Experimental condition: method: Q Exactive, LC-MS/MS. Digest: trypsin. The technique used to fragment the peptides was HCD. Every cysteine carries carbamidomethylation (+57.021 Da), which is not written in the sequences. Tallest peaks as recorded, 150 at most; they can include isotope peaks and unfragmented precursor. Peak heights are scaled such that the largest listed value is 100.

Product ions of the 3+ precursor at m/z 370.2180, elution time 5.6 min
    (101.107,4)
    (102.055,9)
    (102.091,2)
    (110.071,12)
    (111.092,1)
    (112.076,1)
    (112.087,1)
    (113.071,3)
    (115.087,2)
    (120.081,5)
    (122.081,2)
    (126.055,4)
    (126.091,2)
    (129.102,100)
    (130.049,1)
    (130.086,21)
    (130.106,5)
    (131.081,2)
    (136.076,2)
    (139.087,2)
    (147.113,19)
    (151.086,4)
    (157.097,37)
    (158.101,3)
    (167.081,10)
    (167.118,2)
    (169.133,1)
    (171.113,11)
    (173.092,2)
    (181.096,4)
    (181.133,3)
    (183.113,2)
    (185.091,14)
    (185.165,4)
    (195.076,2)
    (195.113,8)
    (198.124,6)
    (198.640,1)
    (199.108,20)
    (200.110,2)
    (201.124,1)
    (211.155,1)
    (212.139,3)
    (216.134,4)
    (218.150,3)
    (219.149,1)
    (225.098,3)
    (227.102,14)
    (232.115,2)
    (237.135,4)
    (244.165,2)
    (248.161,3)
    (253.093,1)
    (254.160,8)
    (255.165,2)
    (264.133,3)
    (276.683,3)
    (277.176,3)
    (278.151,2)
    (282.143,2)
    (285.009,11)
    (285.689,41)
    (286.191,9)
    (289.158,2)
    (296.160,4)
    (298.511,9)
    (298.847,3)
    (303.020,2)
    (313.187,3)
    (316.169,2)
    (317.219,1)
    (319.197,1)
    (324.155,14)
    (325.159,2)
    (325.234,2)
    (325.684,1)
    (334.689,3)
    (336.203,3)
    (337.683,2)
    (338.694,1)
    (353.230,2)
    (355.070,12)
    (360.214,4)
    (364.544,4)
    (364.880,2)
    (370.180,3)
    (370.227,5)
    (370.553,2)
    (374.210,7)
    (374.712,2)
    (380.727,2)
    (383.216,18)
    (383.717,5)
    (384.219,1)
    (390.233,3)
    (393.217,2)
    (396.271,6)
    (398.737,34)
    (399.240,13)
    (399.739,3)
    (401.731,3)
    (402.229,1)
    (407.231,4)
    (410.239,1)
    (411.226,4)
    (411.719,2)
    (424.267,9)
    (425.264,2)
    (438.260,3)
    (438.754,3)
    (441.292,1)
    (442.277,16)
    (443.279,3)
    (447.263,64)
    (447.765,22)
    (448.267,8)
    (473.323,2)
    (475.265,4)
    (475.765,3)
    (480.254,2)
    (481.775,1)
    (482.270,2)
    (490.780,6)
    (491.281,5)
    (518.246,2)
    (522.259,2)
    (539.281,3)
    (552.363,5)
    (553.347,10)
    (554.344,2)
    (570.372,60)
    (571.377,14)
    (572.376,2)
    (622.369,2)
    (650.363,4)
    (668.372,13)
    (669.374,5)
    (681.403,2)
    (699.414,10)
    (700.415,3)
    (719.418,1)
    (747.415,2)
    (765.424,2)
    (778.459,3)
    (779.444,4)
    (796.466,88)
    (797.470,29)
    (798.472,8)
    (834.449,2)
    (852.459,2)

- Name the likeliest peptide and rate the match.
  {"KSPPEPRVAK": 0.90}

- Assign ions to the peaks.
  m/z 147.113: y1
m/z 218.150: y2
m/z 317.219: y3
m/z 473.323: y4
m/z 570.372: y5
m/z 285.689: y5^2+
m/z 699.414: y6
m/z 796.466: y7
m/z 398.737: y7^2+
m/z 447.263: y8^2+
m/z 298.511: y8^3+
m/z 490.780: y9^2+
m/z 216.134: b2
m/z 313.187: b3
m/z 157.097: b3^2+
m/z 410.239: b4
m/z 539.281: b5
m/z 481.775: b9^2+
m/z 129.102: y1-H2O
m/z 130.086: y1-NH3
m/z 201.124: y2-NH3
m/z 553.347: y5-NH3
m/z 277.176: y5-NH3^2+
m/z 681.403: y6-H2O
m/z 778.459: y7-H2O
m/z 779.444: y7-NH3
m/z 438.260: y8-H2O^2+
m/z 438.754: y8-NH3^2+
m/z 482.270: y9-NH3^2+
m/z 198.124: b2-H2O
m/z 199.108: b2-NH3
m/z 296.160: b3-NH3
m/z 393.217: b4-NH3
m/z 522.259: b5-NH3
m/z 101.107: a1
m/z 364.544: precursor-NH3^3+
m/z 167.081: int(SP-H2O)
m/z 167.118: int(PP-CO)
m/z 171.113: int(VA)
m/z 185.091: int(SP)
m/z 195.113: int(PP)
m/z 227.102: int(PE)
m/z 254.160: int(PR)
m/z 264.133: int(SPP-H2O)
m/z 282.143: int(SPP)
m/z 324.155: int(PPE)
m/z 353.230: int(PRV)
m/z 424.267: int(PRVA)
m/z 480.254: int(PEPR)
m/z 650.363: int(PEPRVA)
m/z 102.055: imm E
m/z 112.087: imm R-NH3
m/z 130.106: y1-H2O iso1
m/z 200.110: b2-NH3 iso1
m/z 255.165: int(PR) iso1
m/z 286.191: y5^2+ iso1
m/z 298.847: y8^3+ iso1
m/z 325.159: int(PPE) iso1
m/z 364.880: precursor-NH3^3+ iso1
m/z 399.240: y7^2+ iso1
m/z 399.739: y7^2+ iso2
m/z 447.765: y8^2+ iso1
m/z 448.267: y8^2+ iso2
m/z 491.281: y9^2+ iso1
m/z 571.377: y5 iso1
m/z 572.376: y5 iso2
m/z 700.415: y6 iso1
m/z 797.470: y7 iso1
m/z 798.472: y7 iso2